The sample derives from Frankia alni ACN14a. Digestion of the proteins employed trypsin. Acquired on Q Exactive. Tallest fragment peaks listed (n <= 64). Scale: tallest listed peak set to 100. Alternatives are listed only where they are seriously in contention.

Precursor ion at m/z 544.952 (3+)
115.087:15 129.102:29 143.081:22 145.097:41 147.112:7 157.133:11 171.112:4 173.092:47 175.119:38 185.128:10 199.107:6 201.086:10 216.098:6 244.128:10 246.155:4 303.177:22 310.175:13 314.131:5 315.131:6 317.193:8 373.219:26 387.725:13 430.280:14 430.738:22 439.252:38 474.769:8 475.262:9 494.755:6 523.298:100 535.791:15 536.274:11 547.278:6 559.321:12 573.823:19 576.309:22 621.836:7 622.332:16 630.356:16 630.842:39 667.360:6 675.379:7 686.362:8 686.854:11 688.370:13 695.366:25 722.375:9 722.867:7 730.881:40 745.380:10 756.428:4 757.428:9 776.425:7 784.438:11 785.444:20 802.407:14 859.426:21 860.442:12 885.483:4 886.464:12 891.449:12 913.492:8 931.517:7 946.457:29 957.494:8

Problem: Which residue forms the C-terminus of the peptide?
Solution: That is arginine (R).

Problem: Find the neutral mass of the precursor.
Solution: The m/z less the proton mass (1.00728), all multiplied by 3, is 1631.834 Da.

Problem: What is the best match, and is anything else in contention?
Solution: TAAENTPAPPPRPTGR, probability 0.99

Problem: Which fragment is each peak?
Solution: 115.087 -> internal AA-CO | 143.081 -> internal AA | 145.097 -> a2 | 173.092 -> b2 | 175.119 -> y1 | 201.086 -> internal AE | 216.098 -> internal NT | 244.128 -> b3 | 315.131 -> internal AEN | 430.738 -> y8-NH3 2+ | 439.252 -> y8 2+ | 474.769 -> y9 2+ | 523.298 -> y10 2+ | 573.823 -> y11 2+ | 621.836 -> y12-H2O 2+ | 622.332 -> y12-NH3 2+ | 630.842 -> y12 2+ | 686.362 -> y13-H2O 2+ | 686.854 -> y13-NH3 2+ | 695.366 -> y13 2+ | 722.375 -> y14-NH3 2+ | 730.881 -> y14 2+ | 931.517 -> y9-NH3
Further peaks fit a co-eluting peptide: TPDTVTAASAR (2+, m/z 545.28): 199.107 -> b2 | 246.155 -> y2 | 475.262 -> y5 | 576.309 -> y6 | 675.379 -> y7 | 776.425 -> y8 | 891.449 -> y9